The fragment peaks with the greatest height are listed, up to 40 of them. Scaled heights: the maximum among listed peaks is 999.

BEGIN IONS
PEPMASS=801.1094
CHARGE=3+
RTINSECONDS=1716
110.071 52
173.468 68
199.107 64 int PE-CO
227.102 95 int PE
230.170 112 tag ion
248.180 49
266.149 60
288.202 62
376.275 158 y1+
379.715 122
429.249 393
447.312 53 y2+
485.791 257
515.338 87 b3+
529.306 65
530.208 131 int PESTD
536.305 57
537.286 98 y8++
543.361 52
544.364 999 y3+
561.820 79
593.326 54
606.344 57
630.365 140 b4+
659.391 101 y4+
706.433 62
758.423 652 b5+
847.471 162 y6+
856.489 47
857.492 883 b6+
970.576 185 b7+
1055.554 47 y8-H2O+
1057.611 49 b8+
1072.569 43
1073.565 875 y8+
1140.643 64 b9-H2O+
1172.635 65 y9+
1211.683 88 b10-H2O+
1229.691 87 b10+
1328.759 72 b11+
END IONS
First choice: [+229.1629]-SVVDQVISTAVPESTDPAK[+229.1629]
ID confidence: confident
PTMs: a TMT 6/10/11-plex tag on the N-terminus and a TMT 6/10/11-plex tag on K19
Elemental formula: C99[13C]8H179N23[15N]2O36
Monoisotopic mass: 2400.3154 Da
Mass error: -3.7 ppm
Explained intensity: 77%
Backbone bonds with an ion: 13 of 18
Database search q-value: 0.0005
Protein's organism: Chaetomium thermophilum
Residues whose order the peaks leave open: S1-V3, T9-A10, P12-E13, S14-T15

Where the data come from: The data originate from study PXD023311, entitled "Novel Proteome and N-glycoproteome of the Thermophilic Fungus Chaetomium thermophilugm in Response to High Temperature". organism=Thermochaetoides thermophila. Conditions of this sample: strain: CGMCC 3.17990; material: mycelium; medium: CCM medium; time: 3 days growth; temperature: 30, 50 and 55 °C mixed in one TMT set; fraction: 16. Proteins were cut into peptides with trypsin. Measured on Q Exactive Plus (HCD).